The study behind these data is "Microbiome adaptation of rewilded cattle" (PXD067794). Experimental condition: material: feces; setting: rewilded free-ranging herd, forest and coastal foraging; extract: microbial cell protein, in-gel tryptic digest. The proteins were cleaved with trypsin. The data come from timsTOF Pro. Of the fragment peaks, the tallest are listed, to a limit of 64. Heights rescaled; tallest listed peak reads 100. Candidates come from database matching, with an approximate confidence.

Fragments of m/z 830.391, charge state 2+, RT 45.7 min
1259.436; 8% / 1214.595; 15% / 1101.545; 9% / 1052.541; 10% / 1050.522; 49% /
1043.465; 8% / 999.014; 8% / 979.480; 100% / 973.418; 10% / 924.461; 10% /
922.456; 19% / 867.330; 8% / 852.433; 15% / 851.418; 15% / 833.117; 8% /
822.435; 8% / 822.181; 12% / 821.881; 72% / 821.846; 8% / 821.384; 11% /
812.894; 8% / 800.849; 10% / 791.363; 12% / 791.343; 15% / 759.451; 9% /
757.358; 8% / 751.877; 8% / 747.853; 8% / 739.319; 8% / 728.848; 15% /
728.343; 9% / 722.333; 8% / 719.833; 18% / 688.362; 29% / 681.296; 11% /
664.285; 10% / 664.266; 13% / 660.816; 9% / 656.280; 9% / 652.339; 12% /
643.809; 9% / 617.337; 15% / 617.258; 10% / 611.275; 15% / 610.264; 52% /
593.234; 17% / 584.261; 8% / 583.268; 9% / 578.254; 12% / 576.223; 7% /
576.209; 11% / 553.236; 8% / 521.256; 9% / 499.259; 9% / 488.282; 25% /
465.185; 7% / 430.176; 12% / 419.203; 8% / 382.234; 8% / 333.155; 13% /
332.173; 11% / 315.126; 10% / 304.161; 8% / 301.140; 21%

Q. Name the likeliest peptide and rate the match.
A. FGQNYAGAYAEALER, very high, 99%

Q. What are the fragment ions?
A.
979.480	y9
821.881	prec-NH3(2+)
610.264	b5
1050.522	y10
688.362	y6
488.282	y4
922.456	y8
719.833	y13-NH3(2+)
593.234	b5-NH3
851.418	y7
791.343	b8-H2O
728.848	y13(2+) 13C
664.266	b6-NH3
333.155	b3
430.176	b4-NH3
681.296	b6
821.384	prec-H2O(2+)
728.343	y13(2+)
304.161	y2
747.853	y14-H2O(2+)
1043.465	b10

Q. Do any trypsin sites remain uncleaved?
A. None were missed.

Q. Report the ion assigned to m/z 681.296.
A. m/z 681.296 is labelled b6, which refers to the first 6 residues (FGQNYA), charge 1+.

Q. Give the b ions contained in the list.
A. b3, b5, b6 and b10.